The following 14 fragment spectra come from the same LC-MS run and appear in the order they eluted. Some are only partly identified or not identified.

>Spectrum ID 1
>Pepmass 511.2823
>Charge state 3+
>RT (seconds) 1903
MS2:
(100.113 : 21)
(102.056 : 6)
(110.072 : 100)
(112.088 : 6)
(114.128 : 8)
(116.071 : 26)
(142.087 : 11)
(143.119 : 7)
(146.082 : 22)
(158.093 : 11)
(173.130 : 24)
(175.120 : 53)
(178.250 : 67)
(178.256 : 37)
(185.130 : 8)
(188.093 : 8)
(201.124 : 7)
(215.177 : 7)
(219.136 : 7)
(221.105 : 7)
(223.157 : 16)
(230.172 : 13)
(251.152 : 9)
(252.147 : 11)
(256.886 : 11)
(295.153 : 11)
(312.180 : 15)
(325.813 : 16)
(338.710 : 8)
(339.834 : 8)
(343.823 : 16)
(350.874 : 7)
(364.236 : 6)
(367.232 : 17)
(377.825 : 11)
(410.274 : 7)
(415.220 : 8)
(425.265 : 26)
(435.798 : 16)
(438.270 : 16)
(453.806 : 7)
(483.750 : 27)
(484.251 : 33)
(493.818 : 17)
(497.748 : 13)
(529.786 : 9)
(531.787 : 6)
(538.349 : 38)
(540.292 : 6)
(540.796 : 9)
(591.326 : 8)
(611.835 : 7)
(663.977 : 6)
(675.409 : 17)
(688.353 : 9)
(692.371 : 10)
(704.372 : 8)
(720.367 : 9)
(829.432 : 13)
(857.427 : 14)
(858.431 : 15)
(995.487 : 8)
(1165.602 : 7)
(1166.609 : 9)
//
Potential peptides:
1) [+229.1629]-HAH[+15.9949]EHHIIHR	more likely than not
Annotation:
110.072	imm(H)
175.120	y1
538.349	y4
425.265	y3
675.409	y5
367.232	b1
438.270	b2
858.431	b5+i
312.180	y2
857.427	b5
829.432	a5
497.748	b6^2
230.172	intact tag
158.093	y1-NH3
295.153	y2-NH3
692.371	a4
1166.609	y9+i
720.367	b4
591.326	b3
1165.602	y9
410.274	a2
364.236	internal HII
102.056	imm(E)
112.088	imm(R-NH3)

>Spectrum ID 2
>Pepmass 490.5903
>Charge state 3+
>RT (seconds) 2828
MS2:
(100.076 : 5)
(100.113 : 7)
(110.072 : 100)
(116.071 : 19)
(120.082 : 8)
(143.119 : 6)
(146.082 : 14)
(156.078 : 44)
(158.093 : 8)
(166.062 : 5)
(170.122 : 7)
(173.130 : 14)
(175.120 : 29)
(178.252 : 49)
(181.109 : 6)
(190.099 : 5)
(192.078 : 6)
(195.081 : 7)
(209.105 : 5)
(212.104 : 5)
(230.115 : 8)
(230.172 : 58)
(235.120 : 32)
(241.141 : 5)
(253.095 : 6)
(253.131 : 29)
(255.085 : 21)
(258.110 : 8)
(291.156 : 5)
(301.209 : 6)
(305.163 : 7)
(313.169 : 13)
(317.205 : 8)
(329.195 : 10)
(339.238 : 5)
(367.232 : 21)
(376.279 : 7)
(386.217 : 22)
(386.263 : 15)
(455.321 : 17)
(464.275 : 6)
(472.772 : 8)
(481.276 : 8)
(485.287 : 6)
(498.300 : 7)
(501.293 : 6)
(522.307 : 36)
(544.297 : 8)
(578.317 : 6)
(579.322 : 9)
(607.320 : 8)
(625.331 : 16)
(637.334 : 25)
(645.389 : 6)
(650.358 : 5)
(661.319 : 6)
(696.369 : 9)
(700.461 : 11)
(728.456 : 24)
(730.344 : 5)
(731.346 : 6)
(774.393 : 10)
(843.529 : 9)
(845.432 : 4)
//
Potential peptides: no peptide assigned

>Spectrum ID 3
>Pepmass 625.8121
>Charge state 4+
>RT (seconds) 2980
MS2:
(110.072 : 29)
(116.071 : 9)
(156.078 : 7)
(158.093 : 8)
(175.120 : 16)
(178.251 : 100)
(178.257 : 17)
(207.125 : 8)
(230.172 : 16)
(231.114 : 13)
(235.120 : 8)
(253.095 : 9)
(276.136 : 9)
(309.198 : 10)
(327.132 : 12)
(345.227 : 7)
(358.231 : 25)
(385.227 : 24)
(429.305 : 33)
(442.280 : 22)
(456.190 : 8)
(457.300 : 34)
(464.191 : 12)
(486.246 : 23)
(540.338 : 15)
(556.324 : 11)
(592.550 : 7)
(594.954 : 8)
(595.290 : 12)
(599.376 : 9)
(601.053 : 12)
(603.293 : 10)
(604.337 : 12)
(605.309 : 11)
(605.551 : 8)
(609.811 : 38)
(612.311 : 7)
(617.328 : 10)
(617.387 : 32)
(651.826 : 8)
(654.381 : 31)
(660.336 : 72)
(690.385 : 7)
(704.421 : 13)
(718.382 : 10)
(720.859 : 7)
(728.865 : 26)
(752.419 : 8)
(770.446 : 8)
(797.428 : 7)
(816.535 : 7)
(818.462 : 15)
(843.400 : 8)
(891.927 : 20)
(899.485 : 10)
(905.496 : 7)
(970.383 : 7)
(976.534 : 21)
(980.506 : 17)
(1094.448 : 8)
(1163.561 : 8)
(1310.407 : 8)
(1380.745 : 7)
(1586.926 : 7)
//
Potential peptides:
1) [+229.1629]-GAVM[+15.9949]NPNDHPH[+15.9949]GGGEGRNPIGR	less likely
2) [+229.1629]-GAVM[+15.9949]NPNDHP[+15.9949]HGGGEGRNPIGR	less likely
Positional isomers that this scan does not fully resolve.
Annotation (top candidate):
660.336	y13^2
609.811	prec-CH4SO^4
457.300	b3
429.305	a3
654.381	b5-CH4SO
110.072	imm(H)
728.865	y14^2
358.231	b2
385.227	y7^2
486.246	y14^3
442.280	y4
891.927	y17^2
980.506	b8-CH4SO
230.172	intact tag
175.120	y1
540.338	b4-CH4SO
595.290	y17^3+i
327.132	internal PND
604.337	b4
464.191	internal PNDH
556.324	y5
718.382	b5
603.293	y12-NH3^2
253.095	internal DH
207.125	internal HP-CO
235.120	internal HP
158.093	y1-NH3
843.400	y16^2
752.419	y7-NH3
1163.561	b21^2
594.954	y17^3
651.826	y13-NH3^2
345.227	y3
690.385	a5
797.428	b6-H2O

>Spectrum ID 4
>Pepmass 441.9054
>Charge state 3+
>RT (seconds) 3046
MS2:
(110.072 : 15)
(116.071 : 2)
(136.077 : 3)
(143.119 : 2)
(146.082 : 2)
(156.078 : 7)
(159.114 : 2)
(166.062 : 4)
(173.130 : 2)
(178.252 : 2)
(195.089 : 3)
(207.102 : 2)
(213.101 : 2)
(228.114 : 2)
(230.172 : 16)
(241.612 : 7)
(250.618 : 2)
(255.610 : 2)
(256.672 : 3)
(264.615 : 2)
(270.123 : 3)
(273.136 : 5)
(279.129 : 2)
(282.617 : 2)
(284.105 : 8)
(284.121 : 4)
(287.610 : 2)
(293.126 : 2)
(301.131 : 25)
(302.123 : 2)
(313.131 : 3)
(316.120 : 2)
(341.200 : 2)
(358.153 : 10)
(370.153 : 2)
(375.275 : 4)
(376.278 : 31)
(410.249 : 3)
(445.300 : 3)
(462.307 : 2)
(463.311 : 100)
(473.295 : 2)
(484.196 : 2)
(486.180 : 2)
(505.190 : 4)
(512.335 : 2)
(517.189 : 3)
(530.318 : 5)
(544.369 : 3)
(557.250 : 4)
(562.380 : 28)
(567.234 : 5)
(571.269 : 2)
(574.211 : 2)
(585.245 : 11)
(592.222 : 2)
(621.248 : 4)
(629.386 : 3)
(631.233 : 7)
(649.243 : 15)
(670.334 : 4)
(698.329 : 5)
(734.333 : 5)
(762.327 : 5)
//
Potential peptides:
1) YHGM[+15.9949]SGIVSK[+229.1629]	almost certain
Elemental formula: C55[13C]4H95N14[15N]O17S | Bonds covered: 8 of 9 | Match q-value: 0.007
Annotation:
463.311	y2
376.278	y1
562.380	y3
301.131	b2
230.172	intact tag
110.072	imm(H)
649.243	b6
585.245	b6-CH4SO
358.153	b3
631.233	b6-H2O
734.333	a7
762.327	b7
698.329	b7-CH4SO
273.136	a2
505.190	b4
621.248	a6
195.089	internal HG
136.077	imm(Y)
544.369	y3-H2O
445.300	y2-H2O
592.222	b5
287.610	b5-H2O^2
574.211	b5-H2O
316.120	b6-H2O^2

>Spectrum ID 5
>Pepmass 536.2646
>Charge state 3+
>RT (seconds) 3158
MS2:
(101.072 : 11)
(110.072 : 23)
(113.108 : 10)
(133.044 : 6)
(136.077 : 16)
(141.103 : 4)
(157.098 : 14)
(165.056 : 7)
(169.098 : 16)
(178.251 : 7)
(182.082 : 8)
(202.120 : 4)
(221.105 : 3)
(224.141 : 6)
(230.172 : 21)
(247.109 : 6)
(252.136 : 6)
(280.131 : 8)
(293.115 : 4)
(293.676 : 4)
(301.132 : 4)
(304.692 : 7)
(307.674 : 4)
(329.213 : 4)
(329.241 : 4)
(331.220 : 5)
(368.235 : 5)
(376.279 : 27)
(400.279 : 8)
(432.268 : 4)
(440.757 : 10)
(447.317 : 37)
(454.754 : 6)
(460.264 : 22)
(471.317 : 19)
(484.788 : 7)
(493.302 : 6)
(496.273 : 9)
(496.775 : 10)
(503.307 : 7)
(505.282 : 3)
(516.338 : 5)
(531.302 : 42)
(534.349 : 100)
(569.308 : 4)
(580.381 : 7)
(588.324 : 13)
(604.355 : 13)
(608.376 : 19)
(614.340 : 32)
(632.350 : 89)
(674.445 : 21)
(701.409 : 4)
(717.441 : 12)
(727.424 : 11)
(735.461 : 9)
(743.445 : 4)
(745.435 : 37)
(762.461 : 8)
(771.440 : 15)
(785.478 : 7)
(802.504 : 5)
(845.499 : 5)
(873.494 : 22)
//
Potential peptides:
1) [+229.1629]-VAAHYHTQC[+57.0215]QY	almost certain
Elemental formula: C68[13C]4H104N19[15N]O20S | Bonds covered: 9 of 10 | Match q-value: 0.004
Annotation:
110.072	imm(H)
230.172	intact tag
608.376	b4
471.317	b3
136.077	imm(Y)
771.440	b5
101.072	imm(Q)
496.775	b7-H2O^2+i
496.273	b7-H2O^2
182.082	y1
400.279	b2
304.692	b4^2
580.381	a4
454.754	b6^2
133.044	imm(C(cam))
293.115	y2-NH3
329.241	b1
743.445	a5
569.308	b8^2
505.282	b7^2

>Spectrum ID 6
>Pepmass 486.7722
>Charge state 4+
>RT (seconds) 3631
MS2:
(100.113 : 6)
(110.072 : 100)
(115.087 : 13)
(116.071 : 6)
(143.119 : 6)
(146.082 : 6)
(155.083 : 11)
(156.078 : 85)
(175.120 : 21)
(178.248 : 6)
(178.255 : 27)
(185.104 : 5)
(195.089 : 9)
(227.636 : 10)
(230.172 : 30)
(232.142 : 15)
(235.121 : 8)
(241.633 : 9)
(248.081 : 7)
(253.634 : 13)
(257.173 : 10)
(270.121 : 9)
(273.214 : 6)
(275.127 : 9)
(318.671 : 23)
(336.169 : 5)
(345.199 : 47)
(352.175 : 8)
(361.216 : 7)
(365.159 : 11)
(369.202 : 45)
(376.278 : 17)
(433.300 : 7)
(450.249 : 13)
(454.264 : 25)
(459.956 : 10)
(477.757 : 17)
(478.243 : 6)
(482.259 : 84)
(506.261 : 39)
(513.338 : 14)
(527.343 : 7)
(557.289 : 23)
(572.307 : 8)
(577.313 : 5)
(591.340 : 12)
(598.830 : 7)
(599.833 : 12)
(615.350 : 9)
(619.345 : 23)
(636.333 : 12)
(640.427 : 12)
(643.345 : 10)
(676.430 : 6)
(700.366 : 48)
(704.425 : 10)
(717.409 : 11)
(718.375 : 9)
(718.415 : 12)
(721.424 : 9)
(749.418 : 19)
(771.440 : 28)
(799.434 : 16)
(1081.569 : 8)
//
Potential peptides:
1) [+229.1629]-DHPGLPH[+15.9949]GGLVIHHGR	about even
2) [+229.1629]-DHPGLP[+15.9949]HGGLVIHHGR	less likely
Positional isomers that this scan does not fully resolve.
Annotation (top candidate):
110.072	imm(H)
482.259	b2
345.199	b1
369.202	y3
506.261	y4
230.172	intact tag
454.264	a2
318.671	b4^2
619.345	y5
557.289	b9^2
175.120	y1
749.418	b5
232.142	y2
253.634	y4^2
718.415	y6
636.333	b4
365.159	internal PH[+15.9949]GG
155.083	internal PG
275.127	internal HH
241.633	b2^2
721.424	a5
195.089	internal HG
1081.569	y10-NH3
235.121	internal HP
352.175	y3-NH3
478.243	internal PH[+15.9949]GGL
577.313	internal PH[+15.9949]GGLV
185.104	y3^2

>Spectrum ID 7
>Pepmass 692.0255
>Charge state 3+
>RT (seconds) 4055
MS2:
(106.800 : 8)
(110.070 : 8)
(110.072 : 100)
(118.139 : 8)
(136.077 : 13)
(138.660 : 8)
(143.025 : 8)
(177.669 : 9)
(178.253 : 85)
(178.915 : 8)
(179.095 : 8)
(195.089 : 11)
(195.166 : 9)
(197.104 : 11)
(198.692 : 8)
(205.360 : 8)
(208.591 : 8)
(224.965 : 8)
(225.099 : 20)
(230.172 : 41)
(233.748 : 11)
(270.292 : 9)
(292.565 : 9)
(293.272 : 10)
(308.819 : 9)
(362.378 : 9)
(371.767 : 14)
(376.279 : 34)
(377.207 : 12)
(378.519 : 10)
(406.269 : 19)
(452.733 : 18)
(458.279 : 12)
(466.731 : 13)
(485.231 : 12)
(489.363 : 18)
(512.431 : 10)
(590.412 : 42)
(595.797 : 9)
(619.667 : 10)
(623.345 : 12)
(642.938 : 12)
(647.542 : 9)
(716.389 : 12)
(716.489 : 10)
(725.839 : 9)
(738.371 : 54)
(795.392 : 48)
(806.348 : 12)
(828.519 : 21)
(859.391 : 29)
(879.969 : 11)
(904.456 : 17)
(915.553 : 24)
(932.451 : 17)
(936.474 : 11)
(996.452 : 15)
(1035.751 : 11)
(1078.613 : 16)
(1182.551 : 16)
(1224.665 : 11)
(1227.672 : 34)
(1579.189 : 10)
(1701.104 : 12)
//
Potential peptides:
1) [+229.1629]-M[+15.9949]FYN[+0.9840]GHYSHTTLK[+229.1629]	highly likely
Elemental formula: C89[13C]8H142N20[15N]2O26S | Bonds covered: 8 of 12
Annotation:
110.072	imm(H)
738.371	b4-CH4SO
795.392	b5-CH4SO
590.412	y3
230.172	intact tag
376.279	y1
859.391	b5
915.553	y6
828.519	y5
489.363	y2
932.451	b6-CH4SO
1078.613	y7
1182.551	b8-CH4SO
996.452	b6
136.077	imm(Y)
623.345	b3-CH4SO
458.279	y6^2
377.207	b1

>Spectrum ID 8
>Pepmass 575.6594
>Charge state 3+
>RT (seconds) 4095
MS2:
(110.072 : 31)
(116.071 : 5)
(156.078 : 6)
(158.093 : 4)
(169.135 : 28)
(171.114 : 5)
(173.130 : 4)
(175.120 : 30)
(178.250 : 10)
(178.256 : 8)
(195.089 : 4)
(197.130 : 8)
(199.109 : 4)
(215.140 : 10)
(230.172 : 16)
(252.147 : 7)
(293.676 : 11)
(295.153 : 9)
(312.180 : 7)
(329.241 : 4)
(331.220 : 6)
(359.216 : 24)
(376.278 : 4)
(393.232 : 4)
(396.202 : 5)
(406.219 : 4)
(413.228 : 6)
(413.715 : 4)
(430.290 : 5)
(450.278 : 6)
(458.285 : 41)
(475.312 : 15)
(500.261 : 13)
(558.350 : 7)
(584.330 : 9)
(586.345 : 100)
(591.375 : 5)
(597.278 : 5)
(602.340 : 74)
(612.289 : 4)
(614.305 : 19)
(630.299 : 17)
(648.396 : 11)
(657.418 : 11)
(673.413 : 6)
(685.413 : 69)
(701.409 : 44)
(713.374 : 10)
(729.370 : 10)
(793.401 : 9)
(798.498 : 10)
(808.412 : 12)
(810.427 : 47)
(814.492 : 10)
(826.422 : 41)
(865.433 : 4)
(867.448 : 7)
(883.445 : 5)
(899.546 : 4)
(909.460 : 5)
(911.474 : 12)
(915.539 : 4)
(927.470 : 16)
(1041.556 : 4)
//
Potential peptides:
1) [+229.1629]-EVQVITP[+15.9949]VNSTHR	more likely than not
Annotation:
586.345	b3
685.413	b4
458.285	b2
826.422	y7
110.072	imm(H)
175.120	y1
359.216	b1
614.305	y5
927.470	y8
230.172	intact tag
500.261	y4
808.412	y7-H2O
657.418	a4
713.374	y6
215.140	internal IT
798.498	b5
295.153	y2-NH3
197.130	internal IT-H2O
558.350	a3
312.180	y2
413.228	y3
331.220	a1
597.278	y5-NH3
909.460	y8-H2O
430.290	a2
396.202	y3-NH3
899.546	b6
413.715	y7^2
158.093	y1-NH3

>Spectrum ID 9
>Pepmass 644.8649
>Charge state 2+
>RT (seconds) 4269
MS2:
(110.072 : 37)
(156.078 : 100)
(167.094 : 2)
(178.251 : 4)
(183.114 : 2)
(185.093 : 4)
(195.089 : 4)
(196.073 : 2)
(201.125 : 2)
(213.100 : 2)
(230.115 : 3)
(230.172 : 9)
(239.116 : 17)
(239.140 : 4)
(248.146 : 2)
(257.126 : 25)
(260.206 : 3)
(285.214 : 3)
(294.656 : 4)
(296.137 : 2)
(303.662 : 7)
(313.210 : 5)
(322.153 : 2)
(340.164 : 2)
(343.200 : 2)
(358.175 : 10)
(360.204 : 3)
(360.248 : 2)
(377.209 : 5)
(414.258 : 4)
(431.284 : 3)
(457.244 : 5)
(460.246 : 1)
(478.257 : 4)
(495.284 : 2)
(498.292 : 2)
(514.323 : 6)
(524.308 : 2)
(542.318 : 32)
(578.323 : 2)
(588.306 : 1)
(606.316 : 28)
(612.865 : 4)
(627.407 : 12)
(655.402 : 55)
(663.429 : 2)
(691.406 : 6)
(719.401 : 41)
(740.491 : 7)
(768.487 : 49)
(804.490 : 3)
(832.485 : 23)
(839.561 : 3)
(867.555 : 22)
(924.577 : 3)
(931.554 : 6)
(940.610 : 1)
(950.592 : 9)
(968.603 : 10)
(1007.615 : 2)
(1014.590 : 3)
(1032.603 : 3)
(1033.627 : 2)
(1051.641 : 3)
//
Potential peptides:
1) [+229.1629]-M[+15.9949]TQLIVTTH	almost certain
Elemental formula: C53[13C]4H98N13[15N]O17S | Bonds covered: 8 of 8 | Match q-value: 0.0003
Annotation:
156.078	y1
655.402	b4-CH4SO
768.487	b5-CH4SO
719.401	b4
110.072	imm(H)
542.318	b3-CH4SO
606.316	b3
257.126	y2
832.485	b5
867.555	b6-CH4SO
239.116	y2-H2O
358.175	y3
968.603	b7-CH4SO
230.172	intact tag
931.554	b6
691.406	a4
377.209	b1
457.244	y4
414.258	b2-CH4SO
478.257	b2
612.865	prec-CH4SO^2
1014.590	b7-H2O
230.115	internal TQ
1032.603	b7
804.490	a5
183.114	internal VT-H2O
578.323	a3
201.125	internal VT
343.200	internal TQL
340.164	y3-H2O
588.306	b3-H2O
460.246	b2-H2O

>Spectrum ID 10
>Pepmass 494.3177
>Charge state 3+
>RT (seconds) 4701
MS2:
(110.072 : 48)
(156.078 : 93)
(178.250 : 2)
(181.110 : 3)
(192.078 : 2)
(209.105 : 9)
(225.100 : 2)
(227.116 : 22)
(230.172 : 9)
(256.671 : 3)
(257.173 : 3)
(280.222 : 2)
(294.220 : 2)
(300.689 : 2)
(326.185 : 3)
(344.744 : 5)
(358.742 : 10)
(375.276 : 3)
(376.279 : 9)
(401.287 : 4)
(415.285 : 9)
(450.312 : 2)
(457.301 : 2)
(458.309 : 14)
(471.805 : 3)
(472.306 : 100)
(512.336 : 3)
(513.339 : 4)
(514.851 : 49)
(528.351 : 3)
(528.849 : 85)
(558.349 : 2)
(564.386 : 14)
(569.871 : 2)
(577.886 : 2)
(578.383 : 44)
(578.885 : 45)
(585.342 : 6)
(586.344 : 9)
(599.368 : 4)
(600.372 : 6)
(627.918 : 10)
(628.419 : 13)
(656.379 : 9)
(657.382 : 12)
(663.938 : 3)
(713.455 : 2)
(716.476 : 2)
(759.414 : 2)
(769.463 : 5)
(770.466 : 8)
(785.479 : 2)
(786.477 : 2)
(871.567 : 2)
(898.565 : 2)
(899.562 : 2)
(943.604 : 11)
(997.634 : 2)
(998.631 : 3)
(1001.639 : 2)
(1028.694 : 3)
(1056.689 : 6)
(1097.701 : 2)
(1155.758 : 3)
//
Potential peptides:
1) [+229.1629]-K[+229.1629]ELNLVVAH	almost certain
Elemental formula: C62[13C]8H119N15[15N]2O17 | Bonds covered: 8 of 8 | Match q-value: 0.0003
Annotation:
472.306	b4^2
156.078	y1
528.849	b5^2
110.072	imm(H)
578.885	b6^2+i
578.383	b6^2
227.116	y2
628.419	b7^2+i
943.604	b4
358.742	b2^2
627.918	b7^2
415.285	b3^2
230.172	intact tag
209.105	y2-H2O
1056.689	b5
326.185	y3
1155.758	b6
1028.694	a5
716.476	b2
569.871	b6-NH3^2
294.220	b1^2

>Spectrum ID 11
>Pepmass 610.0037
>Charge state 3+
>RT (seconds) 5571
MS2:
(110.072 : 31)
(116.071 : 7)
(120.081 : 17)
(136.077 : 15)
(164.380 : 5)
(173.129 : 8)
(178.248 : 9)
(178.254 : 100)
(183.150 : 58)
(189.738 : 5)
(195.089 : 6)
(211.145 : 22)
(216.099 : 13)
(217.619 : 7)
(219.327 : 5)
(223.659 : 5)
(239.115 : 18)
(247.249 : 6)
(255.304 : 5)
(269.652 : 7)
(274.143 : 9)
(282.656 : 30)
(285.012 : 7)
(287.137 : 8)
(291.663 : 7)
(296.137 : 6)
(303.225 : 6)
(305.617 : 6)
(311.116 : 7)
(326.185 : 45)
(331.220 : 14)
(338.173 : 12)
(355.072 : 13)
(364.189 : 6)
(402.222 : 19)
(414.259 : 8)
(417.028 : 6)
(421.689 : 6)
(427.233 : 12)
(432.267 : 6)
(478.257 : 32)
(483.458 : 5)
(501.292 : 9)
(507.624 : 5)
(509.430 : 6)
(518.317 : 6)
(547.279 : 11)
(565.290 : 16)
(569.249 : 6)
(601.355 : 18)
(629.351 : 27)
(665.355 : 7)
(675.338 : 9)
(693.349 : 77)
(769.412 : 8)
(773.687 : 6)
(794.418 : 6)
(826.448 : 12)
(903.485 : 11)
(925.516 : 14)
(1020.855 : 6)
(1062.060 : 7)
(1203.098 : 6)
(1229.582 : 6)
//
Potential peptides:
1) [+229.1629]-TM[+15.9949]SQPIVTNALTHGL	almost certain
Elemental formula: C76[13C]4H135N20[15N]O25S | Bonds covered: 8 of 14 | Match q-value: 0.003
Annotation:
693.349	b4
326.185	y3
478.257	b2
110.072	imm(H)
629.351	b4-CH4SO
565.290	b3
331.220	b1
925.516	y9
826.448	y8
427.233	y4
903.485	b6
547.279	b3-H2O
675.338	b4-H2O
501.292	b3-CH4SO
414.259	b2-CH4SO
287.137	internal TNA
665.355	a4
296.137	internal THG
303.225	a1

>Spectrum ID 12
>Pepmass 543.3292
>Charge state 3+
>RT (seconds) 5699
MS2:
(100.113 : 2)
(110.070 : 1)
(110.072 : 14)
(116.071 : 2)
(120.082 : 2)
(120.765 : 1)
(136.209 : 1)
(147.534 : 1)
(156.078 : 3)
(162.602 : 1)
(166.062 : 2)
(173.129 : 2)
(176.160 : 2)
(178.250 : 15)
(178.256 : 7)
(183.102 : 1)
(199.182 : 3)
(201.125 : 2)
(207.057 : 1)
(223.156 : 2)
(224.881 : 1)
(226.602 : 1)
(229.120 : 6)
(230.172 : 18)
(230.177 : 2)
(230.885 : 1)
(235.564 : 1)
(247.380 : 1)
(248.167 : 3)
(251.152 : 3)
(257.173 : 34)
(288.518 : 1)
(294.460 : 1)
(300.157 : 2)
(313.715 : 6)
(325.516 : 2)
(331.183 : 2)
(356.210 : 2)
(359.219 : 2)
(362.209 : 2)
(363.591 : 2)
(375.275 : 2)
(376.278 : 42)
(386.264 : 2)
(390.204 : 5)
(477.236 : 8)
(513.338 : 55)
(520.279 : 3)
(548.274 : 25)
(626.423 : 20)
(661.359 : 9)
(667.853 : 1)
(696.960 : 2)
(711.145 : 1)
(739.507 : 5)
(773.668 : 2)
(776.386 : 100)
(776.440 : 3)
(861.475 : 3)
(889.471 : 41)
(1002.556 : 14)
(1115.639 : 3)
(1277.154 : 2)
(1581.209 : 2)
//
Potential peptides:
1) [+229.1629]-C[+57.0215]SAIDLIIHK[+229.1629]	almost certain
Elemental formula: C67[13C]8H128N16[15N]2O19S | Bonds covered: 9 of 9 | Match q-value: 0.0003
Annotation:
776.386	b5
513.338	y2
376.278	y1
889.471	b6
257.173	y2^2
548.274	b3
626.423	y3
230.172	intact tag
110.072	imm(H)
1002.556	b7
661.359	b4
477.236	b2
229.120	internal ID
313.715	y3^2
739.507	y4
390.204	b1
861.475	a6
520.279	a3
251.152	internal IH
1115.639	b8
223.156	internal IH-CO
300.157	internal AID
362.209	a1
201.125	internal ID-CO

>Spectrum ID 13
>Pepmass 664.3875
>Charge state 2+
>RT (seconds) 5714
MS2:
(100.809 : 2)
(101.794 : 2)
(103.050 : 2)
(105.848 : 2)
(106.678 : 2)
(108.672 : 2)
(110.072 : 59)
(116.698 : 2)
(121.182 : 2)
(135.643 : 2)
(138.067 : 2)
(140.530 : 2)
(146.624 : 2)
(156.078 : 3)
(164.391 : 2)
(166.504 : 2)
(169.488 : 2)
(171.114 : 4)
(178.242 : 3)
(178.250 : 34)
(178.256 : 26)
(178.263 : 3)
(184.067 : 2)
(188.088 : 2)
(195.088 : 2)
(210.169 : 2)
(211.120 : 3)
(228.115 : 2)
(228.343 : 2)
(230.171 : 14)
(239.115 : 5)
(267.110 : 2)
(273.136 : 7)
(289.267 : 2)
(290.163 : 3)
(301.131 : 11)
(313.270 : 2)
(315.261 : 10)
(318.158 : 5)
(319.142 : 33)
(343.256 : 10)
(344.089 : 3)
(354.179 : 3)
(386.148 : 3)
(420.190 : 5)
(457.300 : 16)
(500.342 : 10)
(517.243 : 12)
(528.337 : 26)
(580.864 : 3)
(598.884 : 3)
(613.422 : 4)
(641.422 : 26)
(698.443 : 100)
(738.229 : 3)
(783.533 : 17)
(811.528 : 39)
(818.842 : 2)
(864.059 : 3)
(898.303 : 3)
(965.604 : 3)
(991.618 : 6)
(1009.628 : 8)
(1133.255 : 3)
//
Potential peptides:
1) [+229.1629]-INALGIPTHY	almost certain
Elemental formula: C59[13C]4H99N14[15N]O16 | Bonds covered: 8 of 9 | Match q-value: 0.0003
Annotation:
698.443	b5
110.072	imm(H)
811.528	b6
319.142	y2
641.422	b4
528.337	b3
783.533	a6
457.300	b2
230.171	intact tag
517.243	y4
301.131	y2-H2O
315.261	a1
343.256	b1
500.342	a3
1009.628	b8
991.618	b8-H2O
420.190	y3
239.115	internal TH
171.114	internal LG
613.422	a4
211.120	internal TH-CO

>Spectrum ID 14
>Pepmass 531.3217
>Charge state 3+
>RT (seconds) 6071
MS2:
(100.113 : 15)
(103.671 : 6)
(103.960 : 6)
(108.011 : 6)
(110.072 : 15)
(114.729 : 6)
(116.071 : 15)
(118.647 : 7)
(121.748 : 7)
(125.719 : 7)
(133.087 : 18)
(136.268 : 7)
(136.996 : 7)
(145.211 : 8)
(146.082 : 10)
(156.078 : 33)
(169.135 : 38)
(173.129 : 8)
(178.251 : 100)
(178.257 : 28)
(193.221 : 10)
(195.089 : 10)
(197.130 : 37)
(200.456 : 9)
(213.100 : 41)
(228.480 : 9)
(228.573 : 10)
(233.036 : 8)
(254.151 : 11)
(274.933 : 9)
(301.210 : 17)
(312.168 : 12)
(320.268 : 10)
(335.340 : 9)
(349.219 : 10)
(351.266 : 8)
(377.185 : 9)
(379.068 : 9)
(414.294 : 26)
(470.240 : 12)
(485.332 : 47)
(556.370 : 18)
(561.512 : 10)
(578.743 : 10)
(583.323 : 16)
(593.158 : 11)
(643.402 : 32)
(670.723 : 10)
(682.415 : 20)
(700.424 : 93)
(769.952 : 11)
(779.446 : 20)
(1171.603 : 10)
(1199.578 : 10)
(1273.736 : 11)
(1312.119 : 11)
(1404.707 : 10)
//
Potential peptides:
1) [+229.1629]-AIAASGIPVISAVGH	almost certain
Elemental formula: C69[13C]4H123N18[15N]O20 | Bonds covered: 12 of 14 | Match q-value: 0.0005
Annotation:
700.424	b6
485.332	b3
213.100	y2
169.135	internal PV-CO
197.130	internal PV
156.078	y1
643.402	b5
414.294	b2
779.446	y8
682.415	b6-H2O
556.370	b4
301.210	b1
583.323	y6
110.072	imm(H)
470.240	y5
312.168	y3
1273.736	y14-H2O
195.089	y2-H2O

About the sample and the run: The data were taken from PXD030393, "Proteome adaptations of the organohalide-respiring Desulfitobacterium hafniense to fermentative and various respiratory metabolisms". Origin (species): Desulfitobacterium hafniense DCB-2. Desulfitobacterium hafniense strain DCB-2 was grown in six conditions (pyruvate fermentation and five respiratory combinations of electron donors: pyruvate, lactate, H2; and acceptors: fumarate, the organohalide 3-chloro-4-hydroxyphenylacetate) to identify proteins linked to each energy metabolism. Triplicate cultures (18 samples) were split over two TMT10plex sets with a pooled bridge channel, each set fractionated into 12 OFF-Gel fractions. Sample conditions: strain: DCB-2; material: cells; extract: OFF-Gel peptide fraction; fraction: 10. Digestion was done with trypsin. Instrument: Orbitrap Fusion Lumos; fragmentation: HCD.